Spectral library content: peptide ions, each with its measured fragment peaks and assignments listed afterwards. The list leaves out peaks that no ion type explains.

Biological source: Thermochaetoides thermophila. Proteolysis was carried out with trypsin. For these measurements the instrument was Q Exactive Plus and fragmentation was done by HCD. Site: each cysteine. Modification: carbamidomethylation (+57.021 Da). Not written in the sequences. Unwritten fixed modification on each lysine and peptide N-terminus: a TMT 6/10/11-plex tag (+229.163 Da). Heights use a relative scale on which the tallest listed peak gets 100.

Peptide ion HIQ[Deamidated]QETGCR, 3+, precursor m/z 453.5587
101.070 10 imm(Q)
102.054 9 imm(E)
110.071 19 imm(H)
112.086 4 imm(R-NH3)
158.092 10 y1-NH3
175.119 32 y1
184.118 9 b1^2
230.170 41 intact tag
258.108 4 Q[Deamidated]Q internal
305.180 10 b3^2
339.233 14 a1
367.228 100 b1
369.210 13 b4^2
392.170 17 y3
447.885 5 parent-NH3^3
476.186 5 y4-NH3
480.312 27 b2
493.218 29 y4
604.250 6 y5-H2O
605.233 5 y5-NH3
609.354 14 b3
622.258 18 y5
732.311 6 y6-H2O
733.292 15 y6-NH3
737.415 7 b4
750.316 16 y6
861.347 5 y7-H2O
862.340 6 y7-NH3
879.365 4 y7
Probability: 0.99

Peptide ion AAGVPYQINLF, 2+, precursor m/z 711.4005
101.071 3 imm(Q)
120.080 4 imm(F)
136.075 3 imm(Y)
166.086 1 y1
197.128 2 VP internal
200.139 12 IN-CO internal
214.154 1 QI-CO internal
228.134 12 IN internal
230.169 6 intact tag
233.128 4 PY-CO internal
242.149 1 QI internal
261.122 6 PY internal
279.169 3 y2
292.128 1 YQ internal
301.206 3 b1
341.217 2 INL internal
356.192 3 QIN internal
372.244 3 b2
389.181 25 PYQ internal
429.265 17 b3
500.338 16 a4
502.264 2 PYQI internal
528.333 100 b4
616.306 3 PYQIN internal
729.386 2 PYQINL internal
760.454 4 a6
788.449 28 b6
888.511 5 a7
916.507 36 b7
1029.592 5 b8
1143.634 3 b9
Probability: 0.99

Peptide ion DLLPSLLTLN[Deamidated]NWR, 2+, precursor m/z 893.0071
158.092 3 y1-NH3
159.091 7 imm(W)
175.118 15 y1
230.170 20 intact tag
344.171 4 y2-NH3
345.196 36 b1
430.285 17 a2
458.215 5 y3-NH3
458.279 49 b2
475.239 39 y3
543.370 15 a3
571.364 64 b3
755.449 5 b5
804.407 6 y6
840.540 3 a6
868.534 12 b6
884.005 4 parent-H2O^2
884.505 10 parent-NH3^2
917.484 7 y7
981.608 14 b7
1030.568 4 y8
1082.667 5 b8
1117.605 8 y9
1214.650 100 y10
1310.780 11 b10
1327.736 18 y11
1424.803 3 b11
1440.812 17 y12
Probability: 0.99

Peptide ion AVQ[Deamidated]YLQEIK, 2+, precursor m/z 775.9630
136.075 14 imm(Y)
230.169 100 intact tag
273.211 16 a1
301.207 63 b1
372.279 16 a2
376.274 74 y1
400.275 46 b2
489.358 54 y2
501.323 13 a3
529.316 74 b3
618.402 38 y3
692.380 62 b4
729.438 9 y4-NH3
746.459 36 y4
766.956 19 parent-H2O^2
767.454 25 parent-NH3^2
805.468 42 b5
859.542 40 y5
933.522 47 b6
1022.609 33 y6
1062.564 67 b7
1133.636 8 y7-H2O
1151.651 45 y7
1175.639 37 b8
1250.709 30 y8
Probability: 0.99

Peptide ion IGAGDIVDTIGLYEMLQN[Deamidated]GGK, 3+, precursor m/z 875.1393
136.075 14 imm(Y)
171.112 4 IG internal
229.118 3 DI internal
230.170 13 intact tag
244.092 3 QN[Deamidated] internal
249.159 3 LY-CO internal
265.117 3 YE-CO internal
272.160 5 TIG internal
277.153 4 LY internal
293.112 24 YE internal
334.174 4 GLY internal
343.253 5 b1
376.274 17 y1
387.185 4 DTIG internal
424.151 4 YEM internal
433.296 19 y2
463.217 4 GLYE internal
490.317 48 y3
588.318 3 y4-NH3
605.344 100 y4
643.360 20 b5
716.375 25 y5-NH3
733.403 48 y5
756.443 34 b6
846.487 31 y6
855.512 33 b7
970.538 36 b8
977.527 20 y7
1053.574 23 b9-H2O
1071.583 34 b9
1088.562 4 y8-H2O
1106.565 17 y8
1166.661 7 b10-H2O
1184.671 17 b10
1241.691 44 b11
1269.627 11 y9
1354.768 19 b12
1439.737 7 y11
1517.836 4 b13
Probability: 0.99